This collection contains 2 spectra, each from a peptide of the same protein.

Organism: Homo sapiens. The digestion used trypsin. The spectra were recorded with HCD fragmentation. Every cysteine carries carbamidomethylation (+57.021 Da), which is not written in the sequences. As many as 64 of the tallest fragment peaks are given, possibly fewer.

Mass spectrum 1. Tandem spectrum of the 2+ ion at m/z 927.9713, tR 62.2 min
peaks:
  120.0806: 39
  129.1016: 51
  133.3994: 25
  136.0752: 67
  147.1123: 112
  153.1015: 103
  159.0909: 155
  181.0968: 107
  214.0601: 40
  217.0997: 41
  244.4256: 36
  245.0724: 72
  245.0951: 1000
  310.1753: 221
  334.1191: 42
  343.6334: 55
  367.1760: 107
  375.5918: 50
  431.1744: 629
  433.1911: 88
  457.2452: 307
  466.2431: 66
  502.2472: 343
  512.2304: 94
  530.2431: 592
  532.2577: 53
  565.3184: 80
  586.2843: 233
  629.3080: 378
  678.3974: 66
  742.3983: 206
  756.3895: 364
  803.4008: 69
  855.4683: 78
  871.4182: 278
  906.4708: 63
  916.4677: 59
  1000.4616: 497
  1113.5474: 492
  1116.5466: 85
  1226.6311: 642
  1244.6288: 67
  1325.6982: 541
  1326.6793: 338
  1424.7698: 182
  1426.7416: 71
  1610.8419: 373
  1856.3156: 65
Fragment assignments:
y1 +K	147.1123
y2 +Y	310.1753
y3 +F	457.2452
y4 +E	586.2843
y6 +GI	756.3895
y7 +D	871.4182
y8 +E	1000.4616
y9 +L	1113.5474
y10 +L	1226.6311
y11 +V	1325.6982
y12 +V	1424.7698
y13 +W	1610.8419
b2 +PM[Oxidation]	245.0951
b3 +W	431.1744
b4 +V	530.2431
b5 +V	629.3080
b6 +L	742.3983
b7 +L	855.4683
y1-H2O	129.1016
b2-CH4SO	181.0968
b3-CH4SO	367.1760
b4-CH4SO	466.2431
b4-H2O	512.2304
b6-CH4SO	678.3974
a2	217.0997
a4	502.2472
int(M[Oxidation]W)	334.1191
int(M[Oxidation]WV)	433.1911
int(M[Oxidation]WVV)	532.2577
F immonium	120.0806
Y immonium	136.0752
W immonium	159.0909
Sequence: PM[Oxidation]WVVLLEDGIEFYK (prob. 0.99)

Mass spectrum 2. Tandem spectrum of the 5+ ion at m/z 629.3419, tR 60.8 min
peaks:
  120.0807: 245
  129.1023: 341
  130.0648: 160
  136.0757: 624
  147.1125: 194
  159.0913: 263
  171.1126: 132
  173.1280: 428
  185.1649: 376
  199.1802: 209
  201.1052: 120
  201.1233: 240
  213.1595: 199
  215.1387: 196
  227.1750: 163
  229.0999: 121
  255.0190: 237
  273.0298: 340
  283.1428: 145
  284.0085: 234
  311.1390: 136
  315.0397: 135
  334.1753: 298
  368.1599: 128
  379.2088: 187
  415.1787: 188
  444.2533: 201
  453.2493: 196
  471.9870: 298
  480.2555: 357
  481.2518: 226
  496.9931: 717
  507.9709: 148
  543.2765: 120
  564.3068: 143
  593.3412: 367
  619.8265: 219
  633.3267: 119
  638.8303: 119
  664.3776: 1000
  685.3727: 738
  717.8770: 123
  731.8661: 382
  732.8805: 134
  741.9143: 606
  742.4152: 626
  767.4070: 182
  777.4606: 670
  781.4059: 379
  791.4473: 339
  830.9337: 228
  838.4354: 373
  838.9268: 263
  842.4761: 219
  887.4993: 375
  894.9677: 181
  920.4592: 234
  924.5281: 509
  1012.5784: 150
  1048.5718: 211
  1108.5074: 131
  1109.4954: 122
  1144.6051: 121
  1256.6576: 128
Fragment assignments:
y1 +K	147.1125
y6	842.4761
y8 +GI	1012.5784
y9++ +D	564.3068
y10 +E	1256.6576
y11++ +L	685.3727
y12++ +L	741.9143
y13++ +V	791.4473
b6	633.3267
b8 +TW	920.4592
b9 +K	1048.5718
b11++ +PM	638.8303
b12++ +W	731.8661
b13++ +V	781.4059
b14++ +V	830.9337
y1-H2O	129.1023
y10-H2O++	619.8265
int(SVF)	334.1753
int(PMW)	415.1787
int(WKPM)	543.2765
F immonium	120.0807
Y immonium	136.0757
W immonium	159.0913
y12++ isotope	742.4152
Sequence: KGSVFNTWKPMWVVLLEDGIEFYKKK (prob. 0.99)

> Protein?
Pleckstrin (PLEK, P08567).

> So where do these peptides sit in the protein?
KGSVFNTWKPMWVVLLEDGIEFYKKK (14-39), PMWVVLLEDGIEFYK (23-37).

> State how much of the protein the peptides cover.
26 of the 350 residues, or 7%.